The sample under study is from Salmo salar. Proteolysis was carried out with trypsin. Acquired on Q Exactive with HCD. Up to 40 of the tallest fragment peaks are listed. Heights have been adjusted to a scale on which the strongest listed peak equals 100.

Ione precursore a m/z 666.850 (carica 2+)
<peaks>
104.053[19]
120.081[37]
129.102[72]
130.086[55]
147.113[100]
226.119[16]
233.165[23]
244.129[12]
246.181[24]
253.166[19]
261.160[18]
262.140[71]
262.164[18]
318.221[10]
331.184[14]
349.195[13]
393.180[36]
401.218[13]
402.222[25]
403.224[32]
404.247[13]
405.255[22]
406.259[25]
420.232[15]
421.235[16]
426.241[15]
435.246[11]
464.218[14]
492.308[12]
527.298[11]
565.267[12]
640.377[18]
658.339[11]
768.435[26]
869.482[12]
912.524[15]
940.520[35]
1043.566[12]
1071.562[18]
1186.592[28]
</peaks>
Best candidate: IREQLQTAMDK
Estimated confidence: 99%
Competing matches: n/a
PTMs: none | Formula: C55H97N17O19S | Monoisotopic mass: 1331.6867 Da | Share of listed intensity explained: 64% | Bond coverage: 7 of 10 | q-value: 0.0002 | Precursor neutral mass: 1331.685 Da | Order not shown by the fragments: I1-Q4
Fragment assignments: Imm-M at 104.053, y1-H2O at 129.102, y1-NH3 at 130.086, y1 at 147.113, y2-H2O at 244.129, b2-NH3 at 253.166, y2 at 262.140, y3 at 393.180, b7-H2O++ at 426.241, b7++ at 435.246, y4 at 464.218, b4 at 527.298, y5 at 565.267, b5 at 640.377, precursor-NH3++ at 658.339, b6 at 768.435, b7 at 869.482, a8 at 912.524, b8 at 940.520, a9 at 1043.566, b9 at 1071.562, b10 at 1186.592